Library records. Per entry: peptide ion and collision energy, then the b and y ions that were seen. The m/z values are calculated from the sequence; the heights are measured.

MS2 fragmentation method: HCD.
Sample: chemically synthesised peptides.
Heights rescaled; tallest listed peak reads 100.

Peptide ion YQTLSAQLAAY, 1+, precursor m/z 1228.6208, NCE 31
253.118	9	y2
292.129	100	b2
393.177	71	b3
506.261	19	b4
565.298	10	y5
593.293	20	b5
636.335	8	y6
664.330	30	b6
792.389	33	b7
905.473	19	b8

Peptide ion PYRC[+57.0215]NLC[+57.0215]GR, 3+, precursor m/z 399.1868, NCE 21
196.589	1	y3²⁺
232.140	7	y2
253.131	2	y4²⁺
261.123	1	b2
289.131	2	b4²⁺
346.153	9	b5²⁺
392.171	41	y3
402.695	9	b6²⁺
468.219	24	y7²⁺
482.710	1	b7²⁺
505.255	8	y4
549.750	100	y8²⁺
577.255	1	b4
619.298	1	y5
691.298	5	b5
804.382	1	b6

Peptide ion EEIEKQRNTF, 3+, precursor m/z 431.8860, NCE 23
166.086	26	y1
259.092	3	b2
267.134	5	y2
397.219	29	y6²⁺
461.741	79	y7²⁺
518.283	100	y8²⁺
537.278	5	y4
564.786	3	b9²⁺
582.804	9	y9²⁺
665.337	5	y5
793.432	2	y6

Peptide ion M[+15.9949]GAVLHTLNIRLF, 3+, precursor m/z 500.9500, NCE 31
166.086	7	y1
205.064	26	b2
276.101	16	b3
279.170	2	y2
313.160	11	b6²⁺
363.684	7	b7²⁺
375.170	5	b4
435.271	19	y3
438.769	2	y7²⁺
488.254	9	b5
507.298	56	y8²⁺
548.355	25	y4
563.840	33	y9²⁺
613.374	36	y10²⁺
648.893	32	y11²⁺
662.398	100	y5
677.404	51	y12²⁺
775.482	62	y6
876.530	83	y7
1013.589	16	y8
1126.673	4	y9

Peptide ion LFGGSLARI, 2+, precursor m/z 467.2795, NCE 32
132.102	4	y1
261.160	7	b2
359.240	2	y3
410.737	2	y8²⁺
472.324	3	y4
559.356	3	y5
616.378	10	y6
673.399	100	y7
820.468	27	y8

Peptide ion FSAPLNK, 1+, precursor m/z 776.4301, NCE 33
147.113	4	y1
235.108	3	b2
261.156	56	y2
306.145	4	b3
374.240	9	y3
403.198	7	b4
471.293	100	y4
516.282	3	b5
542.330	18	y5
629.362	4	y6
630.325	2	b6

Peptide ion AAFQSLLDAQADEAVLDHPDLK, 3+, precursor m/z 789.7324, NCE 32
143.081	18	b2
147.113	20	y1
260.197	71	y2
290.150	30	b3
375.224	10	y3
418.208	12	b4
419.227	3	y7²⁺
468.761	2	y8²⁺
472.277	100	y4
504.280	3	y9²⁺
505.241	11	b5
609.336	65	y5
618.325	8	b6
626.314	6	y11²⁺
661.833	9	y12²⁺
724.362	45	y6
725.862	9	y13²⁺
761.381	26	y14²⁺
818.894	36	y15²⁺
837.446	73	y7
846.436	6	b8
875.436	39	y16²⁺
931.978	16	y17²⁺
936.515	46	y8
975.494	37	y18²⁺
1007.552	44	y9
1039.524	6	y19²⁺
1045.531	4	b10
1113.058	4	y20²⁺
1136.595	28	y10
1251.622	54	y11
1322.659	60	y12
1450.717	17	y13
1521.754	12	y14
1636.781	15	y15
1749.865	3	y16

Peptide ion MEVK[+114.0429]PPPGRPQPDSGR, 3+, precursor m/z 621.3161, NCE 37
175.119	3	y1
261.090	16	b2
319.172	23	y3
360.159	2	b3
531.252	2	y5
533.773	11	y10²⁺
582.299	27	y11²⁺
602.297	2	b4
630.826	100	y12²⁺
751.895	11	y13²⁺
756.363	8	y7
801.429	5	y14²⁺
865.950	2	y15²⁺
1066.539	1	y10

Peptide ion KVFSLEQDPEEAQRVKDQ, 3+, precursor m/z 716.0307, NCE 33
147.076	35	y1
228.171	24	b2
262.103	31	y2
375.239	16	b3
387.217	2	y6²⁺
390.198	20	y3
422.735	8	y7²⁺
462.271	6	b4
487.257	8	y8²⁺
489.267	8	y4
551.778	4	y9²⁺
575.355	18	b5
587.293	2	b10²⁺
600.304	100	y10²⁺
645.368	16	y5
657.818	10	y11²⁺
704.398	14	b6
721.847	8	y12²⁺
773.426	16	y6
786.368	14	y13²⁺
829.413	4	b14²⁺
832.456	6	b7
842.910	12	y14²⁺
844.464	31	y7
878.947	4	b15²⁺
886.427	14	y15²⁺
942.994	2	b16²⁺
947.483	35	b8
959.961	31	y16²⁺
973.506	24	y8
1000.508	6	b17²⁺
1009.495	10	y17²⁺
1102.549	10	y9
1173.579	2	b10
1199.601	63	y10
1314.628	10	y11

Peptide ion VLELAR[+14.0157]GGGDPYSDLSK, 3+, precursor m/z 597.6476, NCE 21
213.160	20	b2
342.202	4	b3
348.724	1	b6²⁺
405.206	10	y7²⁺
455.286	2	b4
491.769	6	b10²⁺
549.288	1	y5
633.310	1	y12²⁺
668.828	10	y13²⁺
725.370	18	y14²⁺
789.892	100	y15²⁺
809.404	7	y7
846.434	15	y16²⁺
982.532	4	b10

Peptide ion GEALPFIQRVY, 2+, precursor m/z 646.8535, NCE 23
182.081	2	y1
187.071	5	b2
258.108	45	b3
281.150	1	y2
371.193	28	b4
437.251	4	y3
461.761	41	y7²⁺
468.245	1	b5
506.782	4	b9²⁺
518.303	8	y8²⁺
556.317	8	b10²⁺
565.309	6	y4
615.314	2	b6
678.393	3	y5
728.398	3	b7
825.462	3	y6
856.456	1	b8
922.515	100	y7
1012.557	2	b9
1035.599	2	y8
1106.636	2	y9
1111.626	1	b10

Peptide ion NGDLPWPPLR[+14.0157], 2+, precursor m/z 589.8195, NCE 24
172.072	14	b2
189.135	2	y1
287.099	43	b3
390.232	29	y6²⁺
399.271	2	y3
400.183	25	b4
446.774	9	y7²⁺
496.324	31	y4
497.235	3	b5
682.404	7	y5
683.315	5	b6
779.456	100	y6
892.540	6	y7
1007.567	2	y8